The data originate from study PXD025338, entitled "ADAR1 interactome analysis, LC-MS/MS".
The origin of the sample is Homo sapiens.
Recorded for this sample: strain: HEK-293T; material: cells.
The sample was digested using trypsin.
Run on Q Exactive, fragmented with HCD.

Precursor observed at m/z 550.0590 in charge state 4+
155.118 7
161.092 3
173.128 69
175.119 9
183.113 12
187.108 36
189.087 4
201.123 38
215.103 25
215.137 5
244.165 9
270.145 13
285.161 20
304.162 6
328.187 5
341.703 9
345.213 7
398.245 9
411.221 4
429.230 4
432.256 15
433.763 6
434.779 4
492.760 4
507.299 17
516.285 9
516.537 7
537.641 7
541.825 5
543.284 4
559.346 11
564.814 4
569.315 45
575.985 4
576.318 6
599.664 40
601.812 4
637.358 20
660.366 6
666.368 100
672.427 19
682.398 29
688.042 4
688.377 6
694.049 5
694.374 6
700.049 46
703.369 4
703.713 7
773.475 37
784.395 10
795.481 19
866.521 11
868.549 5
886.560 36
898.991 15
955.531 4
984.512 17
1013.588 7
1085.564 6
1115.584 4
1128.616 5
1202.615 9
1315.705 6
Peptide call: VTSIADRLNVDFALIHKER, 99%
PTMs: none
Cleavages seen: 15 of 18
Neutral mass: 2196.207 Da
Stretches of unproven order: R7-V10
Explained peaks:
161.092: TS-CO internal
173.128: a2
175.119: y1
183.113: b2-H2O
189.087: TS internal
201.123: b2
270.145: b3-H2O
285.161: y4++
304.162: y2
341.703: y5++
398.245: y6++
432.256: y3
433.763: y7++
507.299: y8++
537.641: y13+++
564.814: y9++
569.315: y4
575.985: y14+++
576.318: y14+++ iso1
599.664: y15+++
637.358: y16+++
666.368: y17+++
682.398: y5
700.049: y18+++
795.481: y6
866.521: y7
898.991: y15++
955.531: y16++
1013.588: y8
1128.616: y9
Likely co-fragmented peptide: DVLTITLTPK (2+, m/z 550.83): b2 215.103, y2 244.165, b3 328.187, y3 345.213, y5 559.346, y6 672.427, y7 773.475, y8 886.560